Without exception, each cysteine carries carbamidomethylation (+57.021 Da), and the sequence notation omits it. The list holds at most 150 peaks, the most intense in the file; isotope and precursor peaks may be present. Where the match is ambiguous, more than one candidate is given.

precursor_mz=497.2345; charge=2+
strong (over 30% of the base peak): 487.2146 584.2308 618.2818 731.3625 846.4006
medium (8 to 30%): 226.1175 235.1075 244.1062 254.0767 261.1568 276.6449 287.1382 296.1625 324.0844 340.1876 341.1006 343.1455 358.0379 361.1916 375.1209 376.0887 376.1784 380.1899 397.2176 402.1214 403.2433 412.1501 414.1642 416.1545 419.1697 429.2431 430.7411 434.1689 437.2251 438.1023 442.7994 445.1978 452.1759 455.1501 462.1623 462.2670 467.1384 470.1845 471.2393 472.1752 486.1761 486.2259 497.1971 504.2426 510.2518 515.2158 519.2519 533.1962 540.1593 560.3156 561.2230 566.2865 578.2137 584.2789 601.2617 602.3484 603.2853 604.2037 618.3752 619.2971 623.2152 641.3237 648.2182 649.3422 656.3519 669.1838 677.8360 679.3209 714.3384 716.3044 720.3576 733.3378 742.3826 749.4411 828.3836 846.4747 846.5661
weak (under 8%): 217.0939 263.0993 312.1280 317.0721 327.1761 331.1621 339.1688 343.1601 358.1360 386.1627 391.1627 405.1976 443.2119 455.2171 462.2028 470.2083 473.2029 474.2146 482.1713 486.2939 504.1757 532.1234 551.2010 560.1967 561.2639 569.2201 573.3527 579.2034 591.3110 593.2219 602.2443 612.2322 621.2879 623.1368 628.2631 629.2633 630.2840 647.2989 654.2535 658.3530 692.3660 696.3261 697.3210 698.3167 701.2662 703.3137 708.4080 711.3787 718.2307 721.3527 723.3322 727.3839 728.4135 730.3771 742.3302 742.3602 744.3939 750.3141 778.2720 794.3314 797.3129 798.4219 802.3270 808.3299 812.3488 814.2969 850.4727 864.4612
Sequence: FDLNQDNK - tentative or FDINQDNK - tentative
Leucine and isoleucine cannot be told apart here.
Precursor neutral mass: 992.454 Da
Peak assignments, assuming the first: 846.40: y7; 731.36: y6; 487.21: y4-NH3; 618.28: b5; 601.26: b5-NH3; 376.18: y3; 486.23: y4-H2O; 714.34: y6-NH3; 828.38: y7-H2O; 261.16: y2; 504.24: y4; 244.11: y4-NH3^2; 235.11: a2; 472.18: internal NQDN; 263.10: b2; 358.14: internal NQD; 473.20: b4-NH3; 343.16: internal DLN

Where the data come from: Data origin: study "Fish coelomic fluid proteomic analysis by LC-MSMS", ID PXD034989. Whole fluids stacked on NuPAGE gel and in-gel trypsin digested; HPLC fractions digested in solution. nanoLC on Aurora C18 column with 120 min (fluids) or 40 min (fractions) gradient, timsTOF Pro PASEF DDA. The protease used was trypsin. Which instrument? timsTOF Pro.